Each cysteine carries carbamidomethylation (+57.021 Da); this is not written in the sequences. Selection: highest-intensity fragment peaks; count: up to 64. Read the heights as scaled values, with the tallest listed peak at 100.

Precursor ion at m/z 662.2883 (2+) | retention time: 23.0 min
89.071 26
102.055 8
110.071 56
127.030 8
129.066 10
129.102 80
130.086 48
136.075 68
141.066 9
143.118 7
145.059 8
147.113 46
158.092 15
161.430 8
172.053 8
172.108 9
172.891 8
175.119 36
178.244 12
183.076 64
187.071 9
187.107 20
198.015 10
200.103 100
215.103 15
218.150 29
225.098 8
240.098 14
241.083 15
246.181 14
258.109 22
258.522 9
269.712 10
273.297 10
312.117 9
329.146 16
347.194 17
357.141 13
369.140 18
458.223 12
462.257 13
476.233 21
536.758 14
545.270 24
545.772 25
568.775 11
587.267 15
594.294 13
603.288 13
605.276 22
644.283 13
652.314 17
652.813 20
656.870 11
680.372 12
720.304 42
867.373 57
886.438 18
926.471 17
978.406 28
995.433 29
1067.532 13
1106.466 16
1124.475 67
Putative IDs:
  AQEQFDEEEAK [secure]
PTMs: none; Calculated mass: 1322.5626 Da; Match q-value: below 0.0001
Fragment annotation: 200.103: b2 | 129.102: y1-H2O | 1124.475: y9 | 183.076: b2-NH3 | 867.373: y7 | 130.086: y1-NH3 | 147.113: y1 | 720.304: y6 | 995.433: y8 | 218.150: y2 | 978.406: y8-NH3 | 605.276: y5 | 258.109: int(QE) | 476.233: y4 | 347.194: y3 | 329.146: b3 | 1106.466: y9-H2O | 587.267: y5-H2O | 240.098: int(QE-H2O) | 458.223: y4-H2O | 312.117: b3-NH3 | 172.108: a2 | 102.055: immonium E

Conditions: Derived from Prevotella intermedia ATCC 25611 = DSM 20706. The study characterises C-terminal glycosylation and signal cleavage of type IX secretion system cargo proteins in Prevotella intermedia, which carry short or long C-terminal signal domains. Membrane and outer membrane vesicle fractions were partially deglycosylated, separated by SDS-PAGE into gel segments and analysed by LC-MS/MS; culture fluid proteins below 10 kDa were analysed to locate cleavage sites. The sample: strain: ATCC 25611; medium: brain-heart infusion and tryptic soy broth with hemin, vitamin K and cysteine; time: 24 h growth. The enzyme used for digestion was trypsin. Instrument of acquisition: Orbitrap Fusion Lumos.